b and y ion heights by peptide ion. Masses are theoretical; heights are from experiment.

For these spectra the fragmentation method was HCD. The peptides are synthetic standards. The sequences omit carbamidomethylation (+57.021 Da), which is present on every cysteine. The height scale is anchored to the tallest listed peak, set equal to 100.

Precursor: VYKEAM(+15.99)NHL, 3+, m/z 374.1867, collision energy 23
132.10,2 y1
263.14,1 b2
269.16,2 y2
383.20,2 y3
429.71,32 y7(2+)
511.24,100 y8(2+)
530.24,2 y4
601.28,7 y5
730.32,27 y6
858.41,2 y7

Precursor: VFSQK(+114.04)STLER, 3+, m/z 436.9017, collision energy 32
175.12,23 y1
247.14,17 b2
304.16,18 y2
334.18,2 b3
417.25,28 y3
424.24,6 y6(2+)
462.23,2 b4
488.26,3 y7(2+)
503.27,8 b8(2+)
518.29,41 y4
531.78,9 y8(2+)
567.79,2 b9(2+)
605.33,100 y5
847.46,34 y6
975.52,5 y7
1062.55,3 y8

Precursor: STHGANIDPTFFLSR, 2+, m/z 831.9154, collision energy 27
175.12,12 y1
262.15,5 y2
326.15,23 b3
375.24,5 y3
383.17,13 b4
454.20,19 b5
522.30,5 y4
568.25,15 b6
681.33,17 b7
737.88,100 y13(2+)
770.42,1 y6
788.40,6 y14(2+)
796.36,32 b8
867.47,77 y7
982.50,33 y8
1095.58,13 y9
1141.53,3 b11
1209.63,25 y10
1280.66,16 y11
1288.60,3 b12
1337.68,51 y12
1401.68,3 b13

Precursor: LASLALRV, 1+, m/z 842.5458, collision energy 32
185.13,26 b2
272.16,83 b3
274.19,15 y2
385.24,36 b4
387.27,11 y3
456.28,70 b5
458.31,8 y4
569.37,16 b6
571.39,10 y5
725.47,100 b7